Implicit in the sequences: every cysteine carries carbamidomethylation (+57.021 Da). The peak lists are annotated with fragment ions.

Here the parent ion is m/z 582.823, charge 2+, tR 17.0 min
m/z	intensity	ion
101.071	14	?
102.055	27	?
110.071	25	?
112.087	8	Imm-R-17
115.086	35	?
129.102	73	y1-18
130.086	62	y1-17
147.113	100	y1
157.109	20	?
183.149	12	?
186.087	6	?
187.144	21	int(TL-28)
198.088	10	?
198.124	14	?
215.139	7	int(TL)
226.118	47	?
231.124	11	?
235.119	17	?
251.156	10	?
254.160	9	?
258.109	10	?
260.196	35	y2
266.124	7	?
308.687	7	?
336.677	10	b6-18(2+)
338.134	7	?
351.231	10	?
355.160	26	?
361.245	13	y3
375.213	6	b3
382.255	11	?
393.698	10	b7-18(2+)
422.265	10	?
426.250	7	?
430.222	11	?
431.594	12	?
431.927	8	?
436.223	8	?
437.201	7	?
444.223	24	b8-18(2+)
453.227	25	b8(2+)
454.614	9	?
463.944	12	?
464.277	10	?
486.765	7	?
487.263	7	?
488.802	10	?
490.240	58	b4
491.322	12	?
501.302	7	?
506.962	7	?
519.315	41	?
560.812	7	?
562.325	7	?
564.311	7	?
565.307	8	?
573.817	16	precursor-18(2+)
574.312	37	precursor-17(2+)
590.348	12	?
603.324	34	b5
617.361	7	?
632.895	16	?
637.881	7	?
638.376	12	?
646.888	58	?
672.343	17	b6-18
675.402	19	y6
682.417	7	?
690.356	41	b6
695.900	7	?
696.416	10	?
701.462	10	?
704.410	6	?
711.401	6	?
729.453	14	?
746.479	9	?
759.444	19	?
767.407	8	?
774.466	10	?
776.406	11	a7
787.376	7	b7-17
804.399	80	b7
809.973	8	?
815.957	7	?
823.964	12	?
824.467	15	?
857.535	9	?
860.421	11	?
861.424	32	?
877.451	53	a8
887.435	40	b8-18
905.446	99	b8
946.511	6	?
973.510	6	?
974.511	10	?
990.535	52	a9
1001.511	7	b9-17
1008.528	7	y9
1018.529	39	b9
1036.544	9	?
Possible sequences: {"RFADLSNTLK": "99%"}
Modifications: none
Calculated mass: 1163.6299 Da
Share of listed intensity explained: 53%
Backbone bonds with an ion: 8 of 9
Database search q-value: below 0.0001
Observed mass: 1163.631 Da

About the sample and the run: Digested with trypsin. The instrument used was Orbitrap Exploris 480.